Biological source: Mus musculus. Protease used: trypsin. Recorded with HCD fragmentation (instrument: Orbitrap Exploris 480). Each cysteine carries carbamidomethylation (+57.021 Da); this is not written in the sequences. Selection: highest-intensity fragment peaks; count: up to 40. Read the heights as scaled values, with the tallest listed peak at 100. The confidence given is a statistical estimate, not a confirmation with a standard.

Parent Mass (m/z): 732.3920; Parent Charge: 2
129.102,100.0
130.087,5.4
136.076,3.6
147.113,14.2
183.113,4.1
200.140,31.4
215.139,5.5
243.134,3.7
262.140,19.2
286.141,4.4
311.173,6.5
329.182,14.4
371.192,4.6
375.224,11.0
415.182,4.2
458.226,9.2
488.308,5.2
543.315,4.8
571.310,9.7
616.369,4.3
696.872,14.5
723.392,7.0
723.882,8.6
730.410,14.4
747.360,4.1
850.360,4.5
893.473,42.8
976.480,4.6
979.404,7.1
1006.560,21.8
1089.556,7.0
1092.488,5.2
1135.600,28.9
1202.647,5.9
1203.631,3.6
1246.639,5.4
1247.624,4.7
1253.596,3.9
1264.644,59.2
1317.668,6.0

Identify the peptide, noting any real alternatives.
AKEEIYNQLLDK
How sure: 99%

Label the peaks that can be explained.
147.113 (y1 +K) | 262.140 (y2 +D) | 375.224 (y3 +L) | 488.308 (y4 +L) | 616.369 (y5 +Q) | 730.410 (y6 +N) | 893.473 (y7 +Y) | 1006.560 (y8 +I) | 1135.600 (y9 +E) | 1264.644 (y10 +E) | 696.872 (y11^2 +K) | 200.140 (b2 +AK) | 329.182 (b3 +E) | 458.226 (b4 +E) | 571.310 (b5 +I) | 976.480 (b8 +YNQ) | 1089.556 (b9 +L) | 1202.647 (b10 +L) | 1317.668 (b11 +D) | 129.102 (y1-18) | 130.087 (y1-17) | 1246.639 (y10-18) | 1247.624 (y10-17) | 183.113 (b2-17) | 311.173 (b3-18) | 543.315 (a5) | 723.392 (precursor-18^2) | 723.882 (precursor-17^2) | 215.139 (int(EI-28)) | 243.134 (int(EI)) | 136.076 (Imm-Y)

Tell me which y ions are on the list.
y1, y2, y3, y4, y5, y6, y7, y8, y9, y10 and y11.

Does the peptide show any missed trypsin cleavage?
The peptide has 1, after K2.